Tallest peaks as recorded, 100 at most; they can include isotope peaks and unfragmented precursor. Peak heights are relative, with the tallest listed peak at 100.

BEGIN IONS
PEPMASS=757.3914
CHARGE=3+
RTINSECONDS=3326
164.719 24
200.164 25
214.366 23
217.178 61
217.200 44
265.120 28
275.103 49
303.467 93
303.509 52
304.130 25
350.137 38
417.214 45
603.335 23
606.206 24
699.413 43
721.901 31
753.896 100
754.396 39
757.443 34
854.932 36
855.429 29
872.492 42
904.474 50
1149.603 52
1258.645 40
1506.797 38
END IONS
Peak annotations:
| m/z | ion |
|---|---|
| 603.335 | y6 |
| 1149.603 | y10 |
| 1506.797 | y13 +PM[+15.9949]L |
| 753.896 | y13^2 |
| 854.932 | y15^2 +TT |
| 904.474 | y16^2 +V |
| 350.137 | b3 +EYG |
| 275.103 | b2-H2O |
| 265.120 | a2 |
| 754.396 | y13^2 13C |
| 855.429 | y15^2 13C |
What it could be:
1) EYGIVTTPM[+15.9949]LHYFVVAANTK | good, 90%
Modifications: oxidation on M9
Precursor mass error: +3.1 ppm
Matched intensity: 44%
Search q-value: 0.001
Species: Drosophila melanogaster
Observed mass: 2269.152 Da
Order not fixed by the main ion series: E1-G3, P8-L10, H11-V14, V15-K20

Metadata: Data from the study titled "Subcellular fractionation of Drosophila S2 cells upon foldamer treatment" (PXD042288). Origin (species): Drosophila melanogaster. Sample conditions: material: cultured cells; medium: Schneider's Drosophila medium; time: 48 h. Protease used: trypsin. MS instrument: Q Exactive HF | fragmentation: HCD.